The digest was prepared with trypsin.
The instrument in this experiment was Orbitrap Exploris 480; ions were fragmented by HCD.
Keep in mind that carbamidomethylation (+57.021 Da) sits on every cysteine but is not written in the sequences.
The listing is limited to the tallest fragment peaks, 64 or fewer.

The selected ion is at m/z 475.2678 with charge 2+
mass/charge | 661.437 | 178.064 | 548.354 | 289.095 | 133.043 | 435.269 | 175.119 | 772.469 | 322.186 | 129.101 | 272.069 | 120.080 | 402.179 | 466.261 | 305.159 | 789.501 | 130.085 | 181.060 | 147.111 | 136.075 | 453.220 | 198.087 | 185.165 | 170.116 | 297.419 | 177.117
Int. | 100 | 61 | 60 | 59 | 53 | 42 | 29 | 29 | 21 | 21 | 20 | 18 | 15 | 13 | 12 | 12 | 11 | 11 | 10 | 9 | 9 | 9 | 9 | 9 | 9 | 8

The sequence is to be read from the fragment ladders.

From precursor m/z 475.2678 and charge 2+, the neutral mass comes to 948.521 Da.

y ions in order from the C-terminus, measured from water plus a proton (19.018):
y1 175.119: +156.101 = R
y2 322.186: +147.067 = F
y3 435.269: +113.083 = L/I
y4 548.354: +113.085 = L/I
y5 661.437: +113.083 = L/I
y6 789.501: +128.064 = Q
From the final y ion to the full peptide (MH+): 160.03 = C(+57.02)

b-ion ladder, read starting at the N-terminus, from a single proton (1.007):
b2 289.095: +288.088 = a mass that would fit C(+57.02) + Q
b3 402.179: +113.084 = L/I

We match the spectrum to CQILIFR, calculated mass 948.522 Da. The masses do not tell L from I, so that choice is not read from the ladders.

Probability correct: 0.99
Fragment annotation: imm F (120.080) | a1 (133.043) | y1 (175.119) | b2-17 (272.069) | b2 (289.095) | y2-17 (305.159) | y2 (322.186) | b3 (402.179) | y3 (435.269) | prec-18^2 (466.261) | y4 (548.354) | y5 (661.437) | y6-17 (772.469) | y6 (789.501)